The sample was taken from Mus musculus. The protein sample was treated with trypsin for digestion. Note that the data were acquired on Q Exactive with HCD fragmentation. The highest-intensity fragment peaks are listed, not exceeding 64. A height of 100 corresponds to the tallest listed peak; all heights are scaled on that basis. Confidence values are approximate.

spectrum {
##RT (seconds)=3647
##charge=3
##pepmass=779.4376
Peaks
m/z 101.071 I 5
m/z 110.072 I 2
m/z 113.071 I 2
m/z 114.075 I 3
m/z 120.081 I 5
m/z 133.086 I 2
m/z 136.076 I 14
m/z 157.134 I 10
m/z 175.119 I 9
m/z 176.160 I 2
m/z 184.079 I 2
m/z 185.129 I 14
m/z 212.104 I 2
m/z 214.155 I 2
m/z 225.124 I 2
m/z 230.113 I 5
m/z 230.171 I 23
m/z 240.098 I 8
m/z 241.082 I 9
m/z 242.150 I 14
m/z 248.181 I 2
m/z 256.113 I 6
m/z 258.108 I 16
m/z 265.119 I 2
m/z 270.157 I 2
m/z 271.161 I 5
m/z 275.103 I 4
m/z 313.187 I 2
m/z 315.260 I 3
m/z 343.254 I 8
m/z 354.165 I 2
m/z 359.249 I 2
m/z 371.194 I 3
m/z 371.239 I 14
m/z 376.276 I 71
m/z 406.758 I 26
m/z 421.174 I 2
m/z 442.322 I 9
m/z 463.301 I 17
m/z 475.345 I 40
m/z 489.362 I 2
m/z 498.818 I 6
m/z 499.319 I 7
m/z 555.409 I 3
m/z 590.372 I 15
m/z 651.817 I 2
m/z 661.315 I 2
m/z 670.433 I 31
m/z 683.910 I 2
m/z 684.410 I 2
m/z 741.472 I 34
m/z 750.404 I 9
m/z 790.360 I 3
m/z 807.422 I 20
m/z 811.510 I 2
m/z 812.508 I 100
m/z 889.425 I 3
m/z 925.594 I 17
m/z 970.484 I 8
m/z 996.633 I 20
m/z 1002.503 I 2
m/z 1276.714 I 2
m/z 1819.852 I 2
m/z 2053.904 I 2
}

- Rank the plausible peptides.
  (tmt)-LVLDAALALQEYGC(cam)DVK(tmt)
Assignment confidence: very strong, 99%

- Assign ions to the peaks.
  - 101.07: imm. Q
- 136.08: imm. Y
- 157.13: AL-CO internal
- 185.13: AL internal
- 214.16: LQ-CO internal
- 230.11: QE-CO internal
- 230.17: cleaved tag
- 240.10: QE-H2O internal
- 242.15: LQ internal
- 258.11: QE internal
- 313.19: ALQ internal
- 315.26: a1
- 343.25: b1
- 359.25: y1-NH3
- 371.19: LQE internal
- 376.28: y1
- 421.17: QEY internal
- 442.32: b2
- 475.35: y2
- 555.41: b3
- 590.37: y3
- 670.43: b4
- 741.47: b5
- 750.40: y4
- 807.42: y5
- 812.51: b6
- 925.59: b7
- 970.48: y6
- 996.63: b8

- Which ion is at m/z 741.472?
  The ion b5 gives the peak at m/z 741.472; it corresponds to the first 5 residues (LVLDA), charge 1+.

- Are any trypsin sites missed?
  No missed cleavages.

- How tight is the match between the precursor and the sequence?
  The m/z should be 779.4360 in theory, so the error is +2.0 ppm.

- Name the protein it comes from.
  Alpha-1,3/1,6-mannosyltransferase ALG2 (Alg2, Q9DBE8), residues 32 to 48.